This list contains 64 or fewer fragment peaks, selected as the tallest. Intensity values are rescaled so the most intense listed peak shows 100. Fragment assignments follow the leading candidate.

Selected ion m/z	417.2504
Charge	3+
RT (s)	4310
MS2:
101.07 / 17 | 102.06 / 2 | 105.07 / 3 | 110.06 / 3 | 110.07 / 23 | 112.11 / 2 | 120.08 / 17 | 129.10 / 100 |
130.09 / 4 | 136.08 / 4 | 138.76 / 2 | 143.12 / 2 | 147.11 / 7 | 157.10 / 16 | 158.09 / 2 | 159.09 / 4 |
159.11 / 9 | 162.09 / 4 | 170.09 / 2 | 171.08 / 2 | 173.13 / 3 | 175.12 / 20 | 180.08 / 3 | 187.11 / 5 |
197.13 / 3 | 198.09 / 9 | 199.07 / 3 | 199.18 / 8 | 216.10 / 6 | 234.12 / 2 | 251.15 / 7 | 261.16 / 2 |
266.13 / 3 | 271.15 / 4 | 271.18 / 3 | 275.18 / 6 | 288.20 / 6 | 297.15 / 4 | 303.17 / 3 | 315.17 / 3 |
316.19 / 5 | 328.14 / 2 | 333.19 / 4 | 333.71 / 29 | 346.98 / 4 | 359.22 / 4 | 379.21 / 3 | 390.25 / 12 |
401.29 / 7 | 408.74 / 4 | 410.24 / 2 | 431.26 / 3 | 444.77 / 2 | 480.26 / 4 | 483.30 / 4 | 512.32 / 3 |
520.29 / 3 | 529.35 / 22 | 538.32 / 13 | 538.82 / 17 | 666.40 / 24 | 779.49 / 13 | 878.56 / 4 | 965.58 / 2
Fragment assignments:
y1 +R 175.12
y2 +L 288.20
y3 +I 401.29
y4 +Q 529.35
y5 +H 666.40
y5^2+ 333.71
y6 +L 779.49
y6^2+ 390.25
y7 +V 878.56
y8^2+ +S 483.30
b2 +GV 157.10
b10^2+ 538.32
y1-NH3 158.09
y2-NH3 271.18
y4-NH3 512.32
y9-NH3^2+ 538.82
a2 129.10
SV-CO internal 159.11
SV internal 187.11
QS-H2O internal 198.09
QS internal 216.10
LH internal 251.15
HQ internal 266.13
VQS-H2O internal 297.15
VQS internal 315.17
LHQ internal 379.21
imm(Q) 101.07
imm(H) 110.07
Best match: GVQSVLHQILR 0.99
Molecular formula: C55H96N18O15
Precursor mass error: -0.7 ppm
Matched intensity: 74%
Protein: Transcobalamin 1 (TCN1, A0A0B4UD87)
Residues: 202-212
Measured neutral mass: 1248.729 Da
Specificity: one end was not made by the enzyme
Residues the ladder does not order: G1-V2

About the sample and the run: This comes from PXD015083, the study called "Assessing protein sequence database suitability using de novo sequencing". Hydrogel squeezed from ampullae of Lorenzini, diluted in PPS surfactant/Tris, reduced (TCEP), alkylated (iodoacetamide), trypsin digested overnight, acidified, MCX solid phase extraction; label-free data-dependent LC-MS/MS on Orbitrap. Recorded for this sample: organism: Leucoraja erinacea (little skate); material: ampullae of Lorenzini hydrogel; extract: tryptic digest, MCX solid phase extraction. Enzyme: trypsin. The fragments were produced by HCD.